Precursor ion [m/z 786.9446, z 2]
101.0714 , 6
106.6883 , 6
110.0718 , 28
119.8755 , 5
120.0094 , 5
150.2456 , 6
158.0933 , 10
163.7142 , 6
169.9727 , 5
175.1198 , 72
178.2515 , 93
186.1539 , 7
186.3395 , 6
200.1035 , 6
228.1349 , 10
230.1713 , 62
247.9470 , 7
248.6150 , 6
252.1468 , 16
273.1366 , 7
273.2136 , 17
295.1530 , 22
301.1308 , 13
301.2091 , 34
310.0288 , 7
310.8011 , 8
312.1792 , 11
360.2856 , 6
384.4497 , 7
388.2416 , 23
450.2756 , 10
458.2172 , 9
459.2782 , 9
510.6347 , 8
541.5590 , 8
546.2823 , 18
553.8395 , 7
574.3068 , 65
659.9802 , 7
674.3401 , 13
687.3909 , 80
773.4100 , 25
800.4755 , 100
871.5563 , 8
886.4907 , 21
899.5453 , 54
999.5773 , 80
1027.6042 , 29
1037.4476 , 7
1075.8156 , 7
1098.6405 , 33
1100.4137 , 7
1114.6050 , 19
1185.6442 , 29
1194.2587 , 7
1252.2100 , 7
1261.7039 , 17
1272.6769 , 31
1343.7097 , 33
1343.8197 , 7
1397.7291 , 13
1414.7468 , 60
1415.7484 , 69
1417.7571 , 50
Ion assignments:
175.1198  y1 +R
312.1792  y2 +H
546.2823  y4 +AY
674.3401  y5 +Q
773.4100  y6 +V
886.4907  y7 +L
999.5773  y8 +L
1114.6050  y9 +D
1185.6442  y10 +A
1272.6769  y11 +S
301.2091  b1 +[TMT6plex]-A
388.2416  b2 +S
459.2782  b3 +A
574.3068  b4 +D
687.3909  b5 +L
800.4755  b6 +L
899.5453  b7 +V
1027.6042  b8 +Q
1098.6405  b9 +A
1261.7039  b10 +Y
158.0933  y1-NH3
295.1530  y2-NH3
458.2172  y3-NH3
273.2136  a1
200.1035  internal QA
228.1349  internal VQ
273.1366  internal YH-CO
301.1308  internal YH
101.0714  imm Q
110.0718  imm H
230.1713  cleaved tag
Top hit: [TMT6plex]-ASADLLVQAYHR
How sure: 0.99
Modified residues: a TMT 6/10/11-plex tag on the N-terminus
Molecular formula: C67[13C]4H114N19[15N]O20
Monoisotopic mass: 1571.8623 Da
Mass error: +7.9 ppm
Bonds covered: 11 of 11
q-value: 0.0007
From protein: dTDP-glucose 4,6-dehydratase (Dhaf_4468, B8FVR9)
Position in protein: 158-169
Species: Desulfitobacterium hafniense

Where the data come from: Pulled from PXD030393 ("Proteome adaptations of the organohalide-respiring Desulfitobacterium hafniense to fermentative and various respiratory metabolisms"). Biological source: Desulfitobacterium hafniense DCB-2. Experimental condition: strain: DCB-2; material: cells; extract: OFF-Gel peptide fraction; fraction: 10. Enzyme used for proteolysis: trypsin. Acquisition: HCD on Orbitrap Fusion Lumos.